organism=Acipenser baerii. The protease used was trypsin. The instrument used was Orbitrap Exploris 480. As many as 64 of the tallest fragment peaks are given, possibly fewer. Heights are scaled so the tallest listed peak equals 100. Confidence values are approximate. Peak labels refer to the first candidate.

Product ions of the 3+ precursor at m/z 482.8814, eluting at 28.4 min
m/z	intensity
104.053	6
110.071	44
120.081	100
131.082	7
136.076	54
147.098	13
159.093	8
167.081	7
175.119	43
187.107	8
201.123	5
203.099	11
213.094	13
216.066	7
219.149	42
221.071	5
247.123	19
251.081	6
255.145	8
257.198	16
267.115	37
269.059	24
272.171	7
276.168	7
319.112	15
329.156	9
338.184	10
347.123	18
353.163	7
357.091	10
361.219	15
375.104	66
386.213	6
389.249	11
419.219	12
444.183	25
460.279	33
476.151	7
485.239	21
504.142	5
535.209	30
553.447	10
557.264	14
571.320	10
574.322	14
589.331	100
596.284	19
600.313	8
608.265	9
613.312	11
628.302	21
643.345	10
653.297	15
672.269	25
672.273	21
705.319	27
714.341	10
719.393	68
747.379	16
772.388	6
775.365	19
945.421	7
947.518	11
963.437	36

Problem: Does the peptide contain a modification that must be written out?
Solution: Yes, record deamidation on N3 and methylthio (MMTS) blocking on C9.

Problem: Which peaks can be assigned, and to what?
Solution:
mz,ion
175.119,y1 +R
272.171,y2 +P
386.213,y3 +N
535.209,y4 +C[+45.9877]
672.269,y5 +H
329.156,b3 +RGN[+0.9840]
444.183,b4 +D
557.264,b5 +I
628.302,b6 +A
775.365,b7 +F
255.145,y2-NH3
747.379,a7
110.071,imm. H
120.081,imm. F

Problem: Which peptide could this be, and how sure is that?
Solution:
1. RGN[+0.9840]DIAFHC[+45.9877]NPR (0.98)